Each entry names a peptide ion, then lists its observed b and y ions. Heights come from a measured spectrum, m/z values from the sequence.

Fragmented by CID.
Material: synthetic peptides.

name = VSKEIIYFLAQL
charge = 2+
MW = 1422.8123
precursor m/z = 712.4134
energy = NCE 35
mass/charge	relative abundance	annotation
260.160	18	y2
315.203	2	b3
331.198	24	y3
444.245	26	b4
547.318	29	b9++
557.329	10	b5
582.837	49	b10++
591.350	66	y5
619.363	2	y10++
646.866	59	b11++
662.879	3	y11++
670.413	82	b6
754.413	58	y6
833.477	87	b7
867.497	6	y7
980.545	91	b8
1093.629	100	b9
1109.624	6	y9
1164.666	67	b10
1292.725	3	b11

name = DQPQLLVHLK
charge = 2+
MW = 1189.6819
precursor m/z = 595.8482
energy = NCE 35
mass/charge	relative abundance	annotation
244.093	9	b2
260.197	1	y2
397.256	6	y3
474.305	100	y8++
496.324	8	y4
522.795	1	b9++
538.335	11	y9++
582.288	4	b5
609.408	5	y5
695.372	4	b6
722.492	6	y6
794.441	4	b7
850.551	2	y7
931.500	2	b8
947.604	46	y8
1044.584	3	b9

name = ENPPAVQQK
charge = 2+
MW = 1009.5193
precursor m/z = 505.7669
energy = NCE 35
mass/charge	relative abundance	annotation
147.113	2	y1
244.093	12	b2
251.653	2	y4++
275.171	4	y2
384.224	100	y7++
403.230	19	y3
438.198	1	b4
441.246	5	y8++
573.336	3	y5
608.304	4	b6
670.388	12	y6
767.441	23	y7
864.421	2	b8

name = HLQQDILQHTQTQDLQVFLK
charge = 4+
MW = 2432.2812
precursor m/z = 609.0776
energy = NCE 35
mass/charge	relative abundance	annotation
251.150	2	b2
260.197	4	y2
311.651	16	b5++
317.700	2	y5++
368.193	13	b6++
374.242	7	y6++
379.209	2	b3
407.265	13	y3
424.735	9	b7++
431.755	5	y7++
448.234	4	b11+++
481.916	32	b12+++
486.596	3	y12+++
488.764	2	b8++
495.785	14	y8++
506.334	24	y4
507.267	11	b4
524.602	10	b13+++
529.283	2	y13+++
546.308	11	y9++
557.294	44	b9++
562.945	28	b14+++
566.977	10	y14+++
600.639	100	b15+++
622.294	27	b5
634.392	57	y5
643.326	6	b16+++
660.862	2	y11++
671.847	66	b11++
676.348	37	b17+++
685.701	1	y17+++
722.371	25	b12++
725.371	25	b18+++
728.387	2	y18+++
729.391	4	y12++
735.378	18	b6
747.476	15	y6
763.066	47	b19+++
766.081	1	y19+++
786.400	20	b13++
793.420	21	y13++
843.913	97	b14++
848.462	3	b7
849.962	68	y14++
862.503	48	y7
900.455	10	b15++
906.504	8	y15++
964.485	14	b16++
976.521	1	b8
990.562	5	y8
1014.019	8	b17++
1087.553	5	b18++